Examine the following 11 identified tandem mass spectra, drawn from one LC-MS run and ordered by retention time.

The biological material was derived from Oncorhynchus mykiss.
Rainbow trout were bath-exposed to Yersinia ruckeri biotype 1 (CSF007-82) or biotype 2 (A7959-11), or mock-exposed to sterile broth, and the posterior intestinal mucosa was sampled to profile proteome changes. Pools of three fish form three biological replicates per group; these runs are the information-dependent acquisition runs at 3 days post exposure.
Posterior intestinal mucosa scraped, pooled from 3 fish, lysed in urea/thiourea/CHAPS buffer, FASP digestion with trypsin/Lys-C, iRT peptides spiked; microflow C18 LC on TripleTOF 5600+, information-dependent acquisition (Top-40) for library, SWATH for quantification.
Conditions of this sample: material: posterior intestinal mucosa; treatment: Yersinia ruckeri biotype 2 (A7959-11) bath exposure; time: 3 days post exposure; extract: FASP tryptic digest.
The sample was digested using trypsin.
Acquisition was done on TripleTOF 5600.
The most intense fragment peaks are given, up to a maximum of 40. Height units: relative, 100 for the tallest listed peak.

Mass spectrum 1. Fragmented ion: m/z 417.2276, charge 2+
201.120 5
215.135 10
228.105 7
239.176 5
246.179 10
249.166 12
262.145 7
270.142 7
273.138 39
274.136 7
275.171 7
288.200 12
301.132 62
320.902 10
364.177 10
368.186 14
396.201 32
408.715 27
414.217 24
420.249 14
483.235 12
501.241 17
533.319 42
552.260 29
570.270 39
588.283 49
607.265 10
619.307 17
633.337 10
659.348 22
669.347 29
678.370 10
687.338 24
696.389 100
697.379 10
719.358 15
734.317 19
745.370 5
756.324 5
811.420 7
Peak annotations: 246.179 is y2 +VK; 420.249 is y4 +SS; 533.319 is y5 +L; 696.389 is y6 +Y; 301.132 is b2 +HY; 414.217 is b3 +L; 501.241 is b4 +S; 588.283 is b5 +S; 687.338 is b6 +V; 678.370 is y6-18; 396.201 is b3-18; 483.235 is b4-18; 570.270 is b5-18; 669.347 is b6-18; 273.138 is a2; 659.348 is a6; 408.715 is parent-17^2; 201.120 is internal LS; 274.136 is internal SSV
Interpretation: HYLSSVK, probability 99%
Chemical formula: C38H60N10O11
Mass error: -4.4 ppm
Explained intensity: 71%
Cleavages seen: 6 of 6

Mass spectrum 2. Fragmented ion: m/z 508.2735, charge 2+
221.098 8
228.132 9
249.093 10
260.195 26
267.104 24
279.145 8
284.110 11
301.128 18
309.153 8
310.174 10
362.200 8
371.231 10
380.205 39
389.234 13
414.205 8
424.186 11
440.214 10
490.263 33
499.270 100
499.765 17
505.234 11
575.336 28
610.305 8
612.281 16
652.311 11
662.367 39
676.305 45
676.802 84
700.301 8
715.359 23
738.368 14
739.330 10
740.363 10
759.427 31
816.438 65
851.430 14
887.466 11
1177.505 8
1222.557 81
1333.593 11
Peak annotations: 260.195 is y2 +LK; 389.234 is y3 +E; 575.336 is y5 +SV; 662.367 is y6 +S; 759.427 is y7 +P; 816.438 is y8 +G; 887.466 is y9 +A; 371.231 is y3-18; 499.270 is parent-18^2
Interpretation: QAGPSSVELK, probability 99%
Chemical formula: C43H74N12O16
Mass error: -2.1 ppm
Explained intensity: 35%
Cleavages seen: 7 of 9

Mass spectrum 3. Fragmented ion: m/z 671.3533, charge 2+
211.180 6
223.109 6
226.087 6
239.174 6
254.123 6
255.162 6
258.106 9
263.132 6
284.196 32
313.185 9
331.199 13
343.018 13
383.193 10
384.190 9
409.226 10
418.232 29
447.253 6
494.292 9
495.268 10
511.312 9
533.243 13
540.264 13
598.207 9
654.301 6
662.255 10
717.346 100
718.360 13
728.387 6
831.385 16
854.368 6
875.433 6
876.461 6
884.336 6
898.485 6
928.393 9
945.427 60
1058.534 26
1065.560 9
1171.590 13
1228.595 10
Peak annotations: 331.199 is y3 +PSK; 418.232 is y4 +S; 717.346 is y7 +PSD; 831.385 is y8 +N; 945.427 is y9 +N; 1171.590 is y11 +LI; 1228.595 is y12 +G; 284.196 is b3 +LGL; 313.185 is y3-18; 928.393 is y9-17; 494.292 is b5-17
Interpretation: LGLINNPSDSPSK, probability 99%
Chemical formula: C57H96N16O21
Mass error: -1.2 ppm
Explained intensity: 54%
Cleavages seen: 8 of 12

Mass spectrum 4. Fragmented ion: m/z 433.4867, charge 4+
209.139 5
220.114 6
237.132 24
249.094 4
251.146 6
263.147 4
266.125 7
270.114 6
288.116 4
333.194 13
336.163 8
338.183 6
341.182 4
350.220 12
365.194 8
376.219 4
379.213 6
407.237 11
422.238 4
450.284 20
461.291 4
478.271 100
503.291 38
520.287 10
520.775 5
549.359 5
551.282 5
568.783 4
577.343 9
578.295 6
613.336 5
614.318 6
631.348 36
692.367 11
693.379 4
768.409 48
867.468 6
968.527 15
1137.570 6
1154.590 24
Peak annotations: 333.194 is y3 +ASR; 503.291 is y5 +GL; 631.348 is y6 +Q; 768.409 is y7 +H; 867.468 is y8 +V; 968.527 is y9 +T; 520.287 is y10^2 +A; 1154.590 is y11 +D; 237.132 is b2 +VH; 350.220 is b3 +L; 407.237 is b4 +G; 478.271 is b5 +A; 577.343 is b6 +V; 692.367 is b7 +D; 613.336 is y6-18; 614.318 is y6-17; 1137.570 is y11-17; 568.783 is y11-18^2; 209.139 is a2; 450.284 is a5; 266.125 is internal HQ; 288.116 is internal DAT; 338.183 is internal TVH; 365.194 is internal VHQ
Interpretation: VHLGAVDATVHQGLASR, probability 99%
Chemical formula: C74H123N25O23
Mass error: -2.7 ppm
Explained intensity: 84%
Cleavages seen: 12 of 16

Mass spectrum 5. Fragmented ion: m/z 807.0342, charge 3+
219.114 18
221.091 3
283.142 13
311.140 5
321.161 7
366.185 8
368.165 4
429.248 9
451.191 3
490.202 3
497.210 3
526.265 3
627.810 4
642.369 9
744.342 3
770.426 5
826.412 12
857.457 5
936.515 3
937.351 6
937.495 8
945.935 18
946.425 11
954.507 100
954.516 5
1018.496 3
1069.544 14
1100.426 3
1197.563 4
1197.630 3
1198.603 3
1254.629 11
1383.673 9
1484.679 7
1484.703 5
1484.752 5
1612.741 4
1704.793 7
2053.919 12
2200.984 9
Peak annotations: 429.248 is y4; 642.369 is y6 +GR; 770.426 is y7 +Q; 857.457 is y8 +S; 954.516 is y9 +P; 1069.544 is y10 +D; 1254.629 is y12 +GQ; 627.810 is y12^2; 1383.673 is y13 +E; 1484.703 is y14 +T; 1704.793 is y16 +GY; 945.935 is y18^2 +GE; 2053.919 is y19 +Y; 2200.984 is y20 +F; 219.114 is b2 +FA; 366.185 is b3 +F; 936.515 is y9-18; 937.495 is y9-17; 526.265 is y10-18^2; 221.091 is internal YG; 283.142 is internal PNA; 311.140 is internal FY
Interpretation: FAFYGEGYTEGQDPSQGRPNAK, probability 99%
Chemical formula: C107H151N29O36
Mass error: -2.8 ppm
Explained intensity: 50%
Cleavages seen: 13 of 21

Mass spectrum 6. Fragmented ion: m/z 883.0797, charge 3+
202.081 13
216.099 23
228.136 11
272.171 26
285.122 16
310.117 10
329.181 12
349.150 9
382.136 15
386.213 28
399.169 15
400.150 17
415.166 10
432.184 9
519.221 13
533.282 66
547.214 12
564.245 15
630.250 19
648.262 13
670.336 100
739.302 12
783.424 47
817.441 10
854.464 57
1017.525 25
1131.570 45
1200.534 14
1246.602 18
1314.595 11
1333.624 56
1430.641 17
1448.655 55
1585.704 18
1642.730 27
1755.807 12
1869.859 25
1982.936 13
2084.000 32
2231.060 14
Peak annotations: 272.171 is y2 +PR; 386.213 is y3 +N; 533.282 is y4 +F; 670.336 is y5 +H; 783.424 is y6 +L; 854.464 is y7 +A; 1017.525 is y8 +Y; 1131.570 is y9 +N; 1246.602 is y10 +D; 1333.624 is y11 +S; 1448.655 is y12 +D; 1585.704 is y13 +H; 1642.730 is y14 +G; 1755.807 is y15 +I; 1869.859 is y16 +N; 1982.936 is y17 +I; 2084.000 is y18 +T; 2231.060 is y19 +F; 216.099 is b3 +SGA; 564.245 is b6 +SNF; 1314.595 is b13; 1430.641 is y12-18; 285.122 is b4-18; 400.150 is b5-17; 547.214 is b6-17; 648.262 is b7-17; 202.081 is internal SN; 228.136 is internal IN; 329.181 is internal TIN; 349.150 is internal SNF
Interpretation: SGASNFTINIGHDSDNYALHFNPR, probability 99%
Chemical formula: C115H167N35O38
Mass error: -1.5 ppm
Explained intensity: 87%
Cleavages seen: 19 of 23

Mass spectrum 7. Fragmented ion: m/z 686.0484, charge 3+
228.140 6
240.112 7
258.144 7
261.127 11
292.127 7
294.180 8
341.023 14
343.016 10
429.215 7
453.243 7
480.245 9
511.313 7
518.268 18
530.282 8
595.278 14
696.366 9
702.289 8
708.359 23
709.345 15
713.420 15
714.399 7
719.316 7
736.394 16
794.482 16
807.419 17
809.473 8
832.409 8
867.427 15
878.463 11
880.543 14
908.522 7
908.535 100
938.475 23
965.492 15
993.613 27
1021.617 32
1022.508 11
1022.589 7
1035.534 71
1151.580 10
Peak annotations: 736.394 is y6; 867.427 is y7 +M; 938.475 is y8 +A; 1035.534 is y9 +P; 518.268 is y9^2; 794.482 is b8; 908.535 is b9 +N; 1021.617 is b10 +L; 511.313 is b10^2; 292.127 is internal YQ; 453.243 is internal PVAAN; 719.316 is internal PAMYQQ
Interpretation: VLSRPVAANLPAMYQQLGK, probability 90%
Chemical formula: C92H154N26O25S
Mass error: -3.2 ppm
Explained intensity: 51%
Cleavages seen: 6 of 18

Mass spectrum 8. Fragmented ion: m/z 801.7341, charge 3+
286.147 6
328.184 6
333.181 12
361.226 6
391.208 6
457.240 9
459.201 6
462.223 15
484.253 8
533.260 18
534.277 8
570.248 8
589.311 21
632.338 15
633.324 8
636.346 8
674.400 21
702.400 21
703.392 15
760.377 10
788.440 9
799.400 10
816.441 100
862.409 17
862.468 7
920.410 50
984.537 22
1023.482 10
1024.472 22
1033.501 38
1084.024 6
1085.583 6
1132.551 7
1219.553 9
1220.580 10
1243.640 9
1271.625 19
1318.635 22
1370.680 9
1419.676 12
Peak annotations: 333.181 is y3 +ADK; 462.223 is y4 +E; 533.260 is y5 +A; 760.377 is y7 +QV; 920.410 is y8 +C[Carbamidomethyl]; 1033.501 is y9 +I; 1132.551 is y10 +V; 1318.635 is y12 +GE; 1419.676 is y13 +T; 391.208 is b3 +RSF; 589.311 is b5 +PT; 702.400 is b6 +I; 816.441 is b7 +N; 457.240 is b8^2 +P; 984.537 is b9 +A; 1085.583 is b10 +T; 1271.625 is b12 +GE; 1370.680 is b13 +V; 799.400 is b7-17; 484.253 is b9-17^2; 534.277 is b10-18^2; 674.400 is a6; 788.440 is a7; 1243.640 is a12; 459.201 is internal C[Carbamidomethyl]QVA
Interpretation: RSFPTINPATGEVIC[Carbamidomethyl]QVAEADK, probability 99%
Chemical formula: C103H167N29O35S
Mass error: -4.0 ppm
Explained intensity: 75%
Cleavages seen: 14 of 21

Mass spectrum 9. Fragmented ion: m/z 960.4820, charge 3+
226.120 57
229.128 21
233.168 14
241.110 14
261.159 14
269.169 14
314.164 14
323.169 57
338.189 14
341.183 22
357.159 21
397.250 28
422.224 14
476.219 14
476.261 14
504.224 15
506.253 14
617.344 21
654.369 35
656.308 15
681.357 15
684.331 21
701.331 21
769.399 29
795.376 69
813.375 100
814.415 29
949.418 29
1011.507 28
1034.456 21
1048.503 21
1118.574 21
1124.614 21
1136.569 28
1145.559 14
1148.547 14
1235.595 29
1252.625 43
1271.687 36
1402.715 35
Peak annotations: 397.250 is y3 +HLK; 654.369 is y5 +EQ; 769.399 is y6 +D; 1011.507 is y8 +IE; 506.253 is y8^2; 1124.614 is y9 +L; 1271.687 is y10 +F; 1402.715 is y11 +M; 814.415 is y13^2 +PQ; 338.189 is b3 +LHS; 684.331 is b7; 813.375 is b8 +E; 1252.625 is b13; 795.376 is b8-18; 1048.503 is b11-18; 226.120 is internal PQ; 233.168 is internal FL-28; 261.159 is internal FL; 341.183 is internal PGVS; 357.159 is internal PQM
Interpretation: LHSTTGSEPGVSVPQMFLIEDEQHLK, probability 90%
Chemical formula: C126H199N33O42S
Mass error: +2.5 ppm
Explained intensity: 62%
Cleavages seen: 11 of 25

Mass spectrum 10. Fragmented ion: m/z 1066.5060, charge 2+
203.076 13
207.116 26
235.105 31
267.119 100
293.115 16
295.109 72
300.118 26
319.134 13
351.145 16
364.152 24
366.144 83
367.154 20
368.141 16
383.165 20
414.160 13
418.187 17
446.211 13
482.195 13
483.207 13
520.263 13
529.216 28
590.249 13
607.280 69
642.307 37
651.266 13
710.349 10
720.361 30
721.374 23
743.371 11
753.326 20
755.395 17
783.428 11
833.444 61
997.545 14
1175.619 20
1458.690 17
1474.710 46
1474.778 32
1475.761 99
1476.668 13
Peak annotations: 520.263 is y4; 607.280 is y5 +S; 720.361 is y6 +L; 833.444 is y7 +L; 1175.619 is y10 +TQL; 1474.778 is y13 +PSD; 295.109 is b2 +MY; 366.144 is b3 +A; 529.216 is b4 +Y; 590.249 is y5-17; 267.119 is a2; 235.105 is internal YA; 300.118 is internal PSD; 642.307 is internal PSDTQL
Interpretation: MYAYEPSDTQLLLSNMQK, probability 90%
Chemical formula: C93H146N22O31S2
Mass error: +0.4 ppm
Explained intensity: 54%
Cleavages seen: 9 of 17

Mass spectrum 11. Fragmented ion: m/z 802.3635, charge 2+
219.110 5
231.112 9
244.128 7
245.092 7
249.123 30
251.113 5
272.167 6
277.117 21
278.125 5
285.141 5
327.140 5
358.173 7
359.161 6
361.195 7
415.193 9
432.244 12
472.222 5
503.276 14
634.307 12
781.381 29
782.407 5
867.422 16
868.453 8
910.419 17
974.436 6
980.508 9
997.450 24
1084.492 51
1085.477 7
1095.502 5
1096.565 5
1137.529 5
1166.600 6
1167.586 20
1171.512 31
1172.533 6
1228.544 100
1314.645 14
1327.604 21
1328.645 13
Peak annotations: 361.195 is y2 +WR; 503.276 is y4 +AA; 634.307 is y5 +M; 781.381 is y6 +F; 910.419 is y7 +E; 997.450 is y8 +S; 1084.492 is y9 +S; 1171.512 is y10 +S; 1228.544 is y11 +G; 1327.604 is y12 +V; 277.117 is b2 +EF; 358.173 is b3-18; 415.193 is b4-18; 249.123 is a2; 244.128 is internal VGS
Interpretation: EFVGSSSEFMAAWR, probability 99%
Chemical formula: C72H102N18O22S
Mass error: -0.8 ppm
Explained intensity: 66%
Cleavages seen: 10 of 13